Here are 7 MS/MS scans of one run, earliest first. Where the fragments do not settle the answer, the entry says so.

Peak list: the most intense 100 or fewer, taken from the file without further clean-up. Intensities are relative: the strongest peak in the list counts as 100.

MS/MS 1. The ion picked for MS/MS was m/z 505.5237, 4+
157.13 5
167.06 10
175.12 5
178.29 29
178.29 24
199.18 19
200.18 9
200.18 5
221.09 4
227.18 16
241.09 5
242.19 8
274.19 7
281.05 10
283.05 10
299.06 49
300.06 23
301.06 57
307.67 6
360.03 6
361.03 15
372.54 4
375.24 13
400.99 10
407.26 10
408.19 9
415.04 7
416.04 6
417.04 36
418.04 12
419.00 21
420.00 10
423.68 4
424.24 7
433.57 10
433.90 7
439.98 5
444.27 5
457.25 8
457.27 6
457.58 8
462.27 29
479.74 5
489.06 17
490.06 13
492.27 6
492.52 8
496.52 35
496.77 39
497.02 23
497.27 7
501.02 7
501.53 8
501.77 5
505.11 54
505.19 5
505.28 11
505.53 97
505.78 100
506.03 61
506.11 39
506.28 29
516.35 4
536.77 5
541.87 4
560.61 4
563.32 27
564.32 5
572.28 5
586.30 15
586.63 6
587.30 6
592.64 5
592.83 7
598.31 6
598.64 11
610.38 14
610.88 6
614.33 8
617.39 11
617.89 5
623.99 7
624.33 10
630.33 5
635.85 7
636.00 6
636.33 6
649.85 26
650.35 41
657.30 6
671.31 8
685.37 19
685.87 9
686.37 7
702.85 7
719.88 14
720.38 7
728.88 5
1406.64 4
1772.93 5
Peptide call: ILILHADHE[Methyl]QNASTSTVR 85% or other 15%
Theoretical neutral mass: 2018.0545 Da
Precursor mass error: +5.5 ppm
Peaks accounted for: y1 = 175.12, a2 = 199.18, a2 M+1 = 200.18, b2 = 227.18, y2 = 274.19, y3 = 375.24, b11(3+) = 433.57, b11(3+) M+1 = 433.90, b12(3+) = 457.25, b8(2+) = 457.27, b12(3+) M+1 = 457.58, y4 = 462.27, p-18(4+) = 501.02, y15(3+) = 560.61, y5 = 563.32, y5 M+1 = 564.32, b10(2+) = 592.83, y16(3+) = 598.31, y16(3+) M+1 = 598.64, y17(3+) = 636.00, y17(3+) M+1 = 636.33, b11(2+) = 649.85, y6 = 650.35, y12-17(2+) = 671.31, b12(2+) = 685.37, b12(2+) M+1 = 685.87, b12(2+) M+2 = 686.37, b13-18(2+) = 719.88, b13-18(2+) M+1 = 720.38, b13(2+) = 728.88

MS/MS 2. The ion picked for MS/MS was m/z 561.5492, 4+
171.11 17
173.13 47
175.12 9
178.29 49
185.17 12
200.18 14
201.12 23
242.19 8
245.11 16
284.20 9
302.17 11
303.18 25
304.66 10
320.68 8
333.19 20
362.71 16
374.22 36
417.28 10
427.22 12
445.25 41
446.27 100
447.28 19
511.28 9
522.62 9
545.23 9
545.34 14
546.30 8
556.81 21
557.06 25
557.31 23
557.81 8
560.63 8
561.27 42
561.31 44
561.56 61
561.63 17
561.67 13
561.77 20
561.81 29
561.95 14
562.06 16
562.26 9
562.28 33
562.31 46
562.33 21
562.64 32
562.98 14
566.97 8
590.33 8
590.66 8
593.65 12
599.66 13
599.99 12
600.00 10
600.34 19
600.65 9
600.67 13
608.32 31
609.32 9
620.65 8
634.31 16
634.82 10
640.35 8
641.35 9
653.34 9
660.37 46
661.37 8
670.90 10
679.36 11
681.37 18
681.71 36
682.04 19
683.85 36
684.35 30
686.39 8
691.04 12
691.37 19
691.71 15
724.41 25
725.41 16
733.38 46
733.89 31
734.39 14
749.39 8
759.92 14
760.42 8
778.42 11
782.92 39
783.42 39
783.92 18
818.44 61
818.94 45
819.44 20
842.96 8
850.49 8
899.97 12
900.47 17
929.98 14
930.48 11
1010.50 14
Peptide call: GRDFNEALVHQVVVAYAAGAR 99%
Theoretical neutral mass: 2242.1607 Da
Precursor mass error: +3.1 ppm
Peaks accounted for: y1 = 175.12, ALV internal = 284.20, y3 = 303.18, y6(2+) = 304.66, y4 = 374.22, y5 = 445.25, y6 = 608.32, y6 M+1 = 609.32, b11(2+) = 634.31, b11(2+) M+1 = 634.82, y7 = 679.36, b12(2+) = 683.85, b12(2+) M+1 = 684.35, b13(2+) = 733.38, b13(2+) M+1 = 733.89, b13(2+) M+2 = 734.39, y8 = 778.42, b14(2+) = 782.92, b14(2+) M+1 = 783.42, b14(2+) M+2 = 783.92, b15(2+) = 818.44, b15(2+) M+1 = 818.94, b15(2+) M+2 = 819.44, b16(2+) = 899.97, b16(2+) M+1 = 900.47

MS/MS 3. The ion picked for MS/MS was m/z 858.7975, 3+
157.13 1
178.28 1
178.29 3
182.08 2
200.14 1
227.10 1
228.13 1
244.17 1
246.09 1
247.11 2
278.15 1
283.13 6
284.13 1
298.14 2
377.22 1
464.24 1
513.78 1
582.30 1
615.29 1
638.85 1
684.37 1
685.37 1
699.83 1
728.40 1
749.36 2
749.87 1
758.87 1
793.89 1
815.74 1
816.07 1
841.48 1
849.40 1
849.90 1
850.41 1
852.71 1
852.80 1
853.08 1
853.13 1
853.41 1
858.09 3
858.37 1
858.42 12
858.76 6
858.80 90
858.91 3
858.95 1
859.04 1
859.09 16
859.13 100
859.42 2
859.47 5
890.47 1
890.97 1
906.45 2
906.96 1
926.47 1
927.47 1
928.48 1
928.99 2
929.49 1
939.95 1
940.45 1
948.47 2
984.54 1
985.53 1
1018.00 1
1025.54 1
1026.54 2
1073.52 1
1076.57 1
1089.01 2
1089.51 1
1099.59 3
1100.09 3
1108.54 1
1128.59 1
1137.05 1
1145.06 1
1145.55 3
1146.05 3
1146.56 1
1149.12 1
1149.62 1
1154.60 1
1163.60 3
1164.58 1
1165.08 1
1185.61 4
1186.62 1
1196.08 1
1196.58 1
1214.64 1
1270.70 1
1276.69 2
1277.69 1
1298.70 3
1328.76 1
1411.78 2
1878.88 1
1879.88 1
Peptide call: SLLREEIE[Methyl]GSGILSKDDIIDVMK 90%
Theoretical neutral mass: 2573.3622 Da
Precursor mass error: +3.3 ppm
Peaks accounted for: y2 = 278.15, y3 = 377.22, y10(2+) = 582.30, y11(2+) = 638.85, b6 = 728.40, b7 = 841.48, p-18(3+) = 852.80, p-18(3+) M+1 = 853.13, p(3+) = 858.80, b17(2+) = 928.99, b17(2+) M+1 = 929.49, y8 = 948.47, b8 = 984.54, b18(2+) = 985.53, y9 = 1076.57, b20(2+) = 1099.59, b20(2+) M+1 = 1100.09, b10 = 1128.59, b21(2+) = 1149.12, b21(2+) M+1 = 1149.62, y10 = 1163.60, b11 = 1185.61, b11 M+1 = 1186.62, b22(2+) = 1214.64, a12 = 1270.70, y11 = 1276.69, y11 M+1 = 1277.69, b12 = 1298.70, b13 = 1411.78

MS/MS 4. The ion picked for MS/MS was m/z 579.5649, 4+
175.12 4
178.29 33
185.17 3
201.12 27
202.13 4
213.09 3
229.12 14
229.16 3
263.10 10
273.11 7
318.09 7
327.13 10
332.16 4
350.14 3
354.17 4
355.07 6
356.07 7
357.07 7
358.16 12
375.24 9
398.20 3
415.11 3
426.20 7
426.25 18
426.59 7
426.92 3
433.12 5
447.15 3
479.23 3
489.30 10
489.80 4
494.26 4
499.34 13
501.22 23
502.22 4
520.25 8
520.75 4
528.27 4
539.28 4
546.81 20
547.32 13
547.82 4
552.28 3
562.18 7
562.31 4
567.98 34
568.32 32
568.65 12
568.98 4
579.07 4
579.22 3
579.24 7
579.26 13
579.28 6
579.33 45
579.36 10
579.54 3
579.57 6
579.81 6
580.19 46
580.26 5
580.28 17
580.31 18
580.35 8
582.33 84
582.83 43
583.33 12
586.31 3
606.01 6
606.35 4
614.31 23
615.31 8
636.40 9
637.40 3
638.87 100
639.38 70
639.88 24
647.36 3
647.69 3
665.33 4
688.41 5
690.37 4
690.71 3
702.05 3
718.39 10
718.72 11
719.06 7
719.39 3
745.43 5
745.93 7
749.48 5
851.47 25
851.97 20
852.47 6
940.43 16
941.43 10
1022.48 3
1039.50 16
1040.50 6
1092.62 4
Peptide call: DLEE[Methyl]IPDNVIADLDIHPVKR 70% or DLE[Methyl]EIPDNVIADLDIHPVKR 20%
The doubt is over which residue is modified.
Peaks accounted for, assuming the first: y1 = 175.12, a2 = 201.12, a2 M+1 = 202.13, PD internal = 213.09, b2 = 229.12, EE[Methyl] internal = 273.11, PDN internal = 327.13, b3 = 358.16, y6(2+) = 375.24, PDNV internal = 426.20, y11(3+) = 426.25, y11(3+) M+1 = 426.59, y11(3+) M+2 = 426.92, y8(2+) = 489.30, y8(2+) M+1 = 489.80, y4 = 499.34, b4 = 501.22, b4 M+1 = 502.22, PDNVI internal = 539.28, y9(2+) = 546.81, y9(2+) M+1 = 547.32, y9(2+) M+2 = 547.82, y15(3+) = 567.98, y15(3+) M+1 = 568.32, y15(3+) M+2 = 568.65, y15(3+) M+3 = 568.98, p(4+) = 579.57, y10(2+) = 582.33, y10(2+) M+1 = 582.83, y10(2+) M+2 = 583.33, a5 = 586.31, b5 = 614.31, b5 M+1 = 615.31, y5 = 636.40, y5 M+1 = 637.40, y11(2+) = 638.87, y11(2+) M+1 = 639.38, y11(2+) M+2 = 639.88, y12(2+) = 688.41, y13(2+) = 745.43, y13(2+) M+1 = 745.93, y6 = 749.48, y15(2+) = 851.47, y15(2+) M+1 = 851.97, y15(2+) M+2 = 852.47, b8 = 940.43, b8 M+1 = 941.43, b9 = 1039.50, b9 M+1 = 1040.50, y9 = 1092.62

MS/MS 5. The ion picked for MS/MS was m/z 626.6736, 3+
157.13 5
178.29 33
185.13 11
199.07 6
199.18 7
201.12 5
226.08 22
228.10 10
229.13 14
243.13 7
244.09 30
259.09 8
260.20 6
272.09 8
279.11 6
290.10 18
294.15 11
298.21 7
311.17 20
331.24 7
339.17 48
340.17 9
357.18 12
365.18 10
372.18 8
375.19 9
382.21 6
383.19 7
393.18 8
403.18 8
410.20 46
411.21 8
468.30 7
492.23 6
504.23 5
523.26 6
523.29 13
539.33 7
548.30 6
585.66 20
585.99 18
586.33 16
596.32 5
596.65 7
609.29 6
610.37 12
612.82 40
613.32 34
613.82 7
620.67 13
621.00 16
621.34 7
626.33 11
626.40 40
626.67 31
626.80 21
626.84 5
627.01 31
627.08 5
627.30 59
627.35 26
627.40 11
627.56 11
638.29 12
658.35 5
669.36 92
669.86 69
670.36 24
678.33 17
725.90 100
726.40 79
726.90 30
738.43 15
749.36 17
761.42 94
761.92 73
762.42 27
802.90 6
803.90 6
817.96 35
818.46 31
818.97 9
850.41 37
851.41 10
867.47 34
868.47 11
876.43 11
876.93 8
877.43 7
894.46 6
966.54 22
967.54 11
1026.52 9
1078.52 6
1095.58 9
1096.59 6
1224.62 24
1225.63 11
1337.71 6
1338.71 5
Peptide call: unidentified

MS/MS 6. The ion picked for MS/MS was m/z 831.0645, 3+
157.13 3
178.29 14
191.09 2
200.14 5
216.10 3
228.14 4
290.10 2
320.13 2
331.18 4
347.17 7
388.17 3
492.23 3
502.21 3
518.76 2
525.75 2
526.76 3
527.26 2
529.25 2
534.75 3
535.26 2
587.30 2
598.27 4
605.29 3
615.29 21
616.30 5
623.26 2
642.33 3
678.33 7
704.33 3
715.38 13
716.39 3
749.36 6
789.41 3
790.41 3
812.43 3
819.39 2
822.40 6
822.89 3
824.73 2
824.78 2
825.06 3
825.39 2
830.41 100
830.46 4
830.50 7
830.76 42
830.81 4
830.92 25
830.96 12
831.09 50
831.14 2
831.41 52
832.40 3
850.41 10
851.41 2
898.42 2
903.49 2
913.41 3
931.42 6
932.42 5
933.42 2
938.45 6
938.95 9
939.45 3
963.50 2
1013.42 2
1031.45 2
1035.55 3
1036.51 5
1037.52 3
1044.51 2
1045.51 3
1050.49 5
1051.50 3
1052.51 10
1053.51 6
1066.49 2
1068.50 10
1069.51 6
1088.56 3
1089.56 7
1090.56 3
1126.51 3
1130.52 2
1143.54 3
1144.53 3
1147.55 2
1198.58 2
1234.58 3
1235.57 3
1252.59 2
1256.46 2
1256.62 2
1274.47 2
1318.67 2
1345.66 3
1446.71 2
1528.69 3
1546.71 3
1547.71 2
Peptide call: not identified

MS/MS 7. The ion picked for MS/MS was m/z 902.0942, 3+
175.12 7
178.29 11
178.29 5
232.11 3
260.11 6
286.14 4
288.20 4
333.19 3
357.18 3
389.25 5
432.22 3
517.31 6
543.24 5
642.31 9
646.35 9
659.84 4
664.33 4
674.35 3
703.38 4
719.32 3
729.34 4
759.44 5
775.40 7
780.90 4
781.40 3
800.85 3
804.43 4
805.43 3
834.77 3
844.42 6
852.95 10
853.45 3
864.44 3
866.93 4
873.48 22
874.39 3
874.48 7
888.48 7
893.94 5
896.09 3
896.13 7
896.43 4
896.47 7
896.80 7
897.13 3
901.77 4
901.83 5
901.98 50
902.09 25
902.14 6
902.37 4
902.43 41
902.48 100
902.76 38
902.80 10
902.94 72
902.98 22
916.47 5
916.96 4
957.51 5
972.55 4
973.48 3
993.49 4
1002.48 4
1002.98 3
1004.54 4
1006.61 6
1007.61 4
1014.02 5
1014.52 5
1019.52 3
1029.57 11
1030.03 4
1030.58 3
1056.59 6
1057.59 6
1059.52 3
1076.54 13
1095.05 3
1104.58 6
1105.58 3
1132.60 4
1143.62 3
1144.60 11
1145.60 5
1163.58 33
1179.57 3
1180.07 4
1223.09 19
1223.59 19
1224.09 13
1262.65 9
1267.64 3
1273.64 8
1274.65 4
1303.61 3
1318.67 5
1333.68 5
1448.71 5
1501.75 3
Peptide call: VC[Carbamidomethyl]STDDPDHPTVLYFLDEPVAWK 99%
Theoretical neutral mass: 2703.2527 Da
Precursor mass error: +3.0 ppm
Peaks accounted for: a2 = 232.11, b2 = 260.11, y2 = 333.19, b13(2+) = 719.32, b14(2+) = 800.85, y7 = 844.42, b15(2+) = 874.39, p-18(3+) = 896.09, p-18(3+) M+1 = 896.43, p(3+) = 902.09, p(3+) M+1 = 902.43, p(3+) M+2 = 902.76, y8 = 957.51, y17(2+) = 1014.02, y17(2+) M+1 = 1014.52, y9 = 1104.58, y9 M+1 = 1105.58, y20(2+) = 1179.57, y20(2+) M+1 = 1180.07, y21(2+) = 1223.09, y21(2+) M+1 = 1223.59, y21(2+) M+2 = 1224.09, y10 = 1267.64

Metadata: Derived from Escherichia coli. The study examines how the 30S ribosomal subunit is recruited to mRNAs by ribosomal protein bS1 and RNA polymerase, combining cryo-EM, single-molecule fluorescence and whole-cell cross-linking mass spectrometry. These runs are peptide size-exclusion fractions of one cross-linked E. coli sample enriched by RNA polymerase (RpoB) pull-down, each injected once or twice. Experimental condition: fraction: peptide SEC fraction 8. Proteins were digested with trypsin. Peptides were fragmented with HCD and the spectra were recorded on Orbitrap Fusion Lumos.